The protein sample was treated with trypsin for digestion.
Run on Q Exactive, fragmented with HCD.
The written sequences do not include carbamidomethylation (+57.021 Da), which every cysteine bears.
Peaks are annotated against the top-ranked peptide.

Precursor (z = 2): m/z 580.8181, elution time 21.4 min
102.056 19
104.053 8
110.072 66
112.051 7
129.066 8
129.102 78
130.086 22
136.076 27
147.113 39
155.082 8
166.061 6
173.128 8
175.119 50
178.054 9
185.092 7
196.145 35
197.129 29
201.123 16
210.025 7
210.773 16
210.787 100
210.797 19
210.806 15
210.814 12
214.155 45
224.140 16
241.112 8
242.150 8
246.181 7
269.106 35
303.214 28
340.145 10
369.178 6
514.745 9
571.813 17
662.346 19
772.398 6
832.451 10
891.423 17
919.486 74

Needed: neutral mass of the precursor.
1159.622 Da, calculated as (m/z − 1.00728) × 2.

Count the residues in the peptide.
A total of 10 residues.

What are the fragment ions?
175.12: y1; 303.21: y2; 662.35: y5; 832.45: y7; 919.49: y8; 242.15: b2; 224.14: b2-H2O; 369.18: b4-NH3; 214.16: a2; 571.81: p-H2O++; 102.06: Imm-E

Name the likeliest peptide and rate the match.
QISGLETEKR (99%)